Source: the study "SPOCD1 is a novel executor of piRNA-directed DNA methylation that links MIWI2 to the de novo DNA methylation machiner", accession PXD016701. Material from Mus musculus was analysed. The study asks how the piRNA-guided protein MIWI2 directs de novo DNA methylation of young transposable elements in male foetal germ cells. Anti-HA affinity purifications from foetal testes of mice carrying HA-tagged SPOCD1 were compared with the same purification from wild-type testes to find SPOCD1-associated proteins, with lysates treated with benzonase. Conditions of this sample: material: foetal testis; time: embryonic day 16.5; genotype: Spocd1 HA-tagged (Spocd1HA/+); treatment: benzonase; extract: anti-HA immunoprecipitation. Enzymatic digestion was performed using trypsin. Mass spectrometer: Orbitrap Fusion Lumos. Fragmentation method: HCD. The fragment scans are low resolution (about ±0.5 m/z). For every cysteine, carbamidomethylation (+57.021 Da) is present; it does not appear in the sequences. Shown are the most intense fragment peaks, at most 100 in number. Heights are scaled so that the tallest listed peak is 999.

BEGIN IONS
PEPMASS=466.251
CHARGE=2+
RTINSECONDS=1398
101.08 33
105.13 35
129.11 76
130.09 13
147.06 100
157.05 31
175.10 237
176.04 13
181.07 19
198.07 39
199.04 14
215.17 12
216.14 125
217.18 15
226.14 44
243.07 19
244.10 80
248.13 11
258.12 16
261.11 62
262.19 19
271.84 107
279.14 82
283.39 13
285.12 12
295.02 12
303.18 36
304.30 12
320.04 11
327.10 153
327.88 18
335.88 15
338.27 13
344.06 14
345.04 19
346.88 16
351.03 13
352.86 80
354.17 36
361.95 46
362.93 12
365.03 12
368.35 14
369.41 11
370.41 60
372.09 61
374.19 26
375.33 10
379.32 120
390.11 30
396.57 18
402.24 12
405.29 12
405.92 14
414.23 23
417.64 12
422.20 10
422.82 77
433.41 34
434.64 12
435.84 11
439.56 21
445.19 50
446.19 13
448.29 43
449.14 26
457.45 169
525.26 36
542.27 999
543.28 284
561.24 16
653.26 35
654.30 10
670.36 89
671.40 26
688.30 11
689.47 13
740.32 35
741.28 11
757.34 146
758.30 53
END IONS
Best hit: SSSQPAAKR, confident, 99%
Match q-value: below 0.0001
What each peak is: 542.27 -> y_5, 543.28 -> y_5 iso1, 175.10 -> y_1 or b_2, 457.45 -> precursor-H2O 2+, 757.34 -> b_8 or y_7, 379.32 -> y_7 2+ or b_8 2+, 271.84 -> y_5 2+, 147.06 -> a_2, 670.36 -> y_6, 244.10 -> b_3-H2O, 422.82 -> y_8 2+, 372.09 -> b_4-H2O, 445.19 -> y_4, 525.26 -> y_5-NH3, 303.18 -> y_2, 653.26 -> y_6-NH3, 390.11 -> b_4, 671.40 -> y_6 iso1, 374.19 -> y_3, 446.19 -> y_4 iso1, 654.30 -> y_6-NH3 iso1